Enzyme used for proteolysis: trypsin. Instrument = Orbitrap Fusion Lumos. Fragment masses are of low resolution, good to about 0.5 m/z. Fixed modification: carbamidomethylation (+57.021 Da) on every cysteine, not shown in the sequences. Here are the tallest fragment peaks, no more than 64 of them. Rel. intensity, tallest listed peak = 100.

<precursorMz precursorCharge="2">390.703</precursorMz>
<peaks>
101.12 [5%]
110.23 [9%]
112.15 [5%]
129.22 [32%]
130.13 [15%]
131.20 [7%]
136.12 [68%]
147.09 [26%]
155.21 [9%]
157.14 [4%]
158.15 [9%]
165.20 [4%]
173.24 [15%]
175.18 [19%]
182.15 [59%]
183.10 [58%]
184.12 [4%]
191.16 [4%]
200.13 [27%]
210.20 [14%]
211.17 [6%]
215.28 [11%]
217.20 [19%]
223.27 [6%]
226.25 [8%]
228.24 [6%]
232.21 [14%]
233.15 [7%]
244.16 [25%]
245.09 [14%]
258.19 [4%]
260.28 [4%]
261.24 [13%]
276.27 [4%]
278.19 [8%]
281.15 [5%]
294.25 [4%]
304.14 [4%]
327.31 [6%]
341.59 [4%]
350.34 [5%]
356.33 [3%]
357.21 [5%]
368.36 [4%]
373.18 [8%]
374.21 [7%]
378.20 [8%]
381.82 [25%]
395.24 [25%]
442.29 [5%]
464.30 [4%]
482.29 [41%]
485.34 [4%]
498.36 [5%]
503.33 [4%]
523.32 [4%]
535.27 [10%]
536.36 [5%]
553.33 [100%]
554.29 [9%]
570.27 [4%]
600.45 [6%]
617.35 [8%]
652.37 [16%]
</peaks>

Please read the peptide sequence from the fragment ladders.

Precursor: m/z 390.703; charge: 2+; neutral mass: 779.391 Da.

From the C-terminus, the y series, with water plus one proton (19.018) as its origin:
y1 175.18: +156.16 = R
y2 232.21: +57.03 = G
y3 395.24: +163.03 = Y
y4 482.29: +87.05 = S
y5 553.33: +71.04 = A
y6 652.37: +99.04 = V
Whole peptide (MH+) minus the last y ion: 128.03 = K/Q

The sequence assigned to this spectrum is QVASYGR, and its computed mass is 779.393 Da. Telling K from Q takes more than these masses.

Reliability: 99%
Matched peaks:
  175.18 y1
  232.21 y2
  395.24 y3
  482.29 y4
  553.33 y5
  652.37 y6
  228.24 b2
  157.14 y1-H2O
  158.15 y1-NH3
  378.20 y3-NH3
  464.30 y4-H2O
  535.27 y5-H2O
  210.20 b2-H2O
  281.15 b3-H2O
  101.12 a1
  200.13 a2
  381.82 precursor-H2O 2+
  136.12 immonium Y
  554.29 y5 iso1